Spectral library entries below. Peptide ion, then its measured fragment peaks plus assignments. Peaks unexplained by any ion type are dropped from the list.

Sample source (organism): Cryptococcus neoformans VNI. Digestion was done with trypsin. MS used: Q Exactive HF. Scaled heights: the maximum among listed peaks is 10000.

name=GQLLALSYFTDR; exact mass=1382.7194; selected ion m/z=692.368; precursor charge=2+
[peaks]
74.061/491 = immonium T
84.045/400 = immonium Q-NH3
86.097/10000 = immonium L/I
101.071/460 = immonium Q
120.081/1498 = immonium F
136.076/1019 = immonium Y
169.061/729 = b2-NH3
173.128/419 = internal LS-CO
175.119/1045 = y1
186.087/6016 = b2
199.180/1242 = internal LL-CO
201.123/1015 = internal LS
227.175/1239 = internal LL
298.212/568 = internal LLA
299.171/4224 = b3
384.259/329 = a4
391.193/393 = y3
412.254/497 = b4
455.298/421 = a5
466.265/344 = b5-NH3
483.292/824 = b5
538.261/646 = y4
596.375/360 = b6
701.326/419 = y5
788.359/1136 = y6
901.442/333 = y7
Confidence in the match: 0.99

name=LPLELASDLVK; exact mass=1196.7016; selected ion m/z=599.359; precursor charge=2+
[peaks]
70.066/4697 = immonium P
72.081/3264 = immonium V
84.045/296 = immonium E-H2O
84.081/879 = immonium K-NH3
86.097/10000 = immonium L/I
102.055/659 = immonium E
129.102/1065 = y1-H2O
130.086/495 = y1-NH3
147.113/1893 = y1
157.134/476 = internal LA-CO
183.149/3333 = a2
185.129/289 = internal LA
185.164/413 = internal LV-CO
211.144/3557 = b2
213.159/419 = internal LV
215.139/502 = internal LE-CO
243.134/509 = internal LE
246.181/813 = y2
324.228/374 = b3
340.186/901 = internal PLE
359.266/663 = y3
425.274/360 = a4
453.271/1288 = b4
474.294/458 = y4
542.814/2493 = y10^2+
561.323/710 = y5
566.354/284 = b5
632.360/1094 = y6
745.443/827 = y7
874.483/336 = y8
Confidence in the match: 0.99

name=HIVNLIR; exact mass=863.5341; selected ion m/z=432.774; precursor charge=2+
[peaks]
72.081/1598 = immonium V
86.097/5469 = immonium L/I
87.056/267 = immonium N
110.072/9077 = immonium H
158.092/226 = y1-NH3
175.119/2053 = y1
223.155/9644 = a2
251.150/6743 = b2
288.203/190 = y2
327.203/165 = internal IVN
332.208/558 = b3-H2O
350.219/382 = b3
515.330/1302 = y4
577.347/360 = b5
614.398/10000 = y5
727.483/2493 = y6
Confidence in the match: 0.98